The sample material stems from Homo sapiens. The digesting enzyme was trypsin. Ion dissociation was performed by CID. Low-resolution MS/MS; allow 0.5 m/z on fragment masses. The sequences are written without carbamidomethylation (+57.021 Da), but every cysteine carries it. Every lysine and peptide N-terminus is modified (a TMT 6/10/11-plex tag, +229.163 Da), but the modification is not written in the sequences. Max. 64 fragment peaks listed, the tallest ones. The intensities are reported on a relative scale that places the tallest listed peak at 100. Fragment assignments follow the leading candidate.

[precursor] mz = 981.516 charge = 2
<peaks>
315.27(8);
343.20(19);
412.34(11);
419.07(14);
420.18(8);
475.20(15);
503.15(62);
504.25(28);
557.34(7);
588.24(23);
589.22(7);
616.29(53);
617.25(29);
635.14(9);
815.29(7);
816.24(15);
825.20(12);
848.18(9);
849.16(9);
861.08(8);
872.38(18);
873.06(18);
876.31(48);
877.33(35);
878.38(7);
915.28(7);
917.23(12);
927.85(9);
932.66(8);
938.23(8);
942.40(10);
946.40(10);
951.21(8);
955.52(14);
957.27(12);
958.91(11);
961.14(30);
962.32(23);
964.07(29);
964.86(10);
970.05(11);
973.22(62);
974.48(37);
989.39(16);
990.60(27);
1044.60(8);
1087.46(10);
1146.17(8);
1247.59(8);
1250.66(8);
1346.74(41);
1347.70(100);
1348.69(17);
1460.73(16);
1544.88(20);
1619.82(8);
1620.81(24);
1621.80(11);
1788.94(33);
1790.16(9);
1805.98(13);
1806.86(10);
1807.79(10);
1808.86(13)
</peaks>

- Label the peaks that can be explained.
  315.27 [a1]; 343.20 [b1]; 419.07 [y3]; 475.20 [a2]; 503.15 [b2]; 504.25 [b2 isotope]; 588.24 [a3]; 616.29 [b3]; 635.14 [y5]; 876.31 [y7 or b5]; 973.22 [y8]; 989.39 [b6]; 1346.74 [y11]; 1619.82 [y13]

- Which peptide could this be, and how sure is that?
  1. LCLPYIPQLTDEDR (very strong, 99%)

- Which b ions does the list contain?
  b1, b2, b3 and b6.

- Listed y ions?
  y3, y5, y8, y11 and y13.

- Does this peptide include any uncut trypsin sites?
  No.

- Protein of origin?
  Protein EFR3 homolog B (EFR3B, Q9Y2G0), residues 674 to 687.